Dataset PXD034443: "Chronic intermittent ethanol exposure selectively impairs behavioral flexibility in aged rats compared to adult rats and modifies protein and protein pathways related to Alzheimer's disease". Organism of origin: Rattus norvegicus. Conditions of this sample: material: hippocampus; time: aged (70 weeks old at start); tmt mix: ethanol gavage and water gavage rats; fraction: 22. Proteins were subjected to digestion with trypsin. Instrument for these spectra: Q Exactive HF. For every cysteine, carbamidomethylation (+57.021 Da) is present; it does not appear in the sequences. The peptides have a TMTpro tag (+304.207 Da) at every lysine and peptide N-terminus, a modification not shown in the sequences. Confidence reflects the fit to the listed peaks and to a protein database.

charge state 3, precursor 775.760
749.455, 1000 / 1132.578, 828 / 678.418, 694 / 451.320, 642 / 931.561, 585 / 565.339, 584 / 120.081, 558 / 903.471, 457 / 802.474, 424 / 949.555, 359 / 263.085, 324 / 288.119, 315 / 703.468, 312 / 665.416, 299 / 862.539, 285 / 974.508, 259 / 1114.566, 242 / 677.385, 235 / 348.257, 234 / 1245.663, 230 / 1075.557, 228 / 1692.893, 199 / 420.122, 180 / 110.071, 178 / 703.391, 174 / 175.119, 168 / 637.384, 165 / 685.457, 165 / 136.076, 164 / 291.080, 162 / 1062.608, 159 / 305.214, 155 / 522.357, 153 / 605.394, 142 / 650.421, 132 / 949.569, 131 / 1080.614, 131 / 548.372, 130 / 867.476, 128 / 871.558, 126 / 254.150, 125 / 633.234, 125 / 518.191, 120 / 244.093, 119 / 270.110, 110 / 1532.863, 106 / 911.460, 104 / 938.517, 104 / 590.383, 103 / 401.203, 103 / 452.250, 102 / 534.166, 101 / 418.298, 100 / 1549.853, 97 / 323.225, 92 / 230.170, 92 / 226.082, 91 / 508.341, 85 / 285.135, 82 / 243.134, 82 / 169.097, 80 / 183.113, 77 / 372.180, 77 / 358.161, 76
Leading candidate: M[+15.9949]LLAISMIGTAEAMNLGIR - near certain, 99%
PTMs: oxidation on M1 | Molecular formula: C94[13C]7H178N24[15N]2O29S3 | Calculated monoisotopic mass: 2324.2591 Da | Bond coverage: 13 of 18 | Protein: 3-hydroxyisobutyrate dehydrogenase, mitochondrial (Hibadh, P29266) | Specificity: one end was not made by the enzyme
Peak identities:
749.455, 1000 = b4 / 1132.578, 828 = y11 / 678.418, 694 = b3 / 451.320, 642 = ? / 931.561, 585 = b6-H2O / 565.339, 584 = b2 / 120.081, 558 = ? / 903.471, 457 = y8 / 802.474, 424 = ? / 949.555, 359 = ? / 263.085, 324 = ? / 288.119, 315 = ? / 703.468, 312 = ? / 665.416, 299 = ? / 862.539, 285 = b5 / 974.508, 259 = y9 / 1114.566, 242 = y11-H2O / 677.385, 235 = ? / 348.257, 234 = ? / 1245.663, 230 = y12 / 1075.557, 228 = y10 / 1692.893, 199 = ? / 420.122, 180 = ? / 110.071, 178 = ? / 703.391, 174 = y6 / 175.119, 168 = y1 / 637.384, 165 = ? / 685.457, 165 = b4-CH4SO / 136.076, 164 = ? / 291.080, 162 = ? / 1062.608, 159 = b7-H2O / 305.214, 155 = whole tag / 522.357, 153 = ? / 605.394, 142 = ? / 650.421, 132 = a3 / 949.569, 131 = b6 / 1080.614, 131 = b7 / 548.372, 130 = ? / 867.476, 128 = ? / 871.558, 126 = ? / 254.150, 125 = ? / 633.234, 125 = ? / 518.191, 120 = ? / 244.093, 119 = ? / 270.110, 110 = ? / 1532.863, 106 = ? / 911.460, 104 = ? / 938.517, 104 = ? / 590.383, 103 = ? / 401.203, 103 = ? / 452.250, 102 = b1 / 534.166, 101 = ? / 418.298, 100 = ? / 1549.853, 97 = ? / 323.225, 92 = ? / 230.170, 92 = ? / 226.082, 91 = ? / 508.341, 85 = ? / 285.135, 82 = ? / 243.134, 82 = ? / 169.097, 80 = ? / 183.113, 77 = ? / 372.180, 77 = ? / 358.161, 76 = ?